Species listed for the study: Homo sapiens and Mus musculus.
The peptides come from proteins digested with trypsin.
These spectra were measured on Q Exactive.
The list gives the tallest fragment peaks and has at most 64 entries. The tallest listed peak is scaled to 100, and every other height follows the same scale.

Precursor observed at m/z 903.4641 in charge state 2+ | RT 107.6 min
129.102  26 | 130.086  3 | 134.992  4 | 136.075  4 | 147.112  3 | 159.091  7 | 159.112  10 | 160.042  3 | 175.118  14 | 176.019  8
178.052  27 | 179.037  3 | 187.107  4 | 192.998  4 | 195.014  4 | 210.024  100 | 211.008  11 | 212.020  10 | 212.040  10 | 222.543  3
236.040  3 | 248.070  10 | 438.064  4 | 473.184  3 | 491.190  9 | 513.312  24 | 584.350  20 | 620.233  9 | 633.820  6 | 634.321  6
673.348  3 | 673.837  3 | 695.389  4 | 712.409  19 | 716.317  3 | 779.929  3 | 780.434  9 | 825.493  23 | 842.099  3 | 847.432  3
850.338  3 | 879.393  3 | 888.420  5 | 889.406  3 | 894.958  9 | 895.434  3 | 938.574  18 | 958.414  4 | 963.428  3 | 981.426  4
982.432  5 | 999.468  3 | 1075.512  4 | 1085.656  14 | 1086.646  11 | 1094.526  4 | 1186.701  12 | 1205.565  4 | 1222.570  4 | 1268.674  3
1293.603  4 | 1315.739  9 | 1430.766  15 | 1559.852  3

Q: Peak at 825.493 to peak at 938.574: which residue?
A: For a gap of 113.081, the match is leucine or isoleucine (L/I), with residue mass 113.084.

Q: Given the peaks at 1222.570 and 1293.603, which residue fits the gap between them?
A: It works out to 71.033, which fits alanine (A) (residue mass 71.037).

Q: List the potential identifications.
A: SC[Carbamidomethyl]KDETFLLQAPLQR - almost certain

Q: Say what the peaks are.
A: 513.31 is y(4); 825.49 is y(7); 584.35 is y(5); 712.41 is y(6); 938.57 is y(8); 1430.77 is y(12); 1085.66 is y(9); 175.12 is y(1); 1186.70 is y(10); 248.07 is b(2); 1315.74 is y(11); 491.19 is b(4); 894.96 is precursor-NH3++; 620.23 is b(5); 982.43 is b(8) 13C; 1094.53 is b(9); 1222.57 is b(10); 981.43 is b(8); 695.39 is y(6)-NH3; 1293.60 is b(11); 1205.57 is b(10)-NH3; 779.93 is y(13)++; 850.34 is b(7)-H2O; 963.43 is b(8)-H2O; 473.18 is b(4)-H2O

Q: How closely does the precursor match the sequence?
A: The deviation from the calculated m/z of 903.4644 is -0.3 ppm.

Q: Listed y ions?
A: y1, y4, y5, y6, y7, y8, y9, y10, y11, y12 and y13.

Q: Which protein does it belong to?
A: Transcription initiation factor TFIID subunit 4 (TAF4, O00268, Homo sapiens), residues 866 to 880.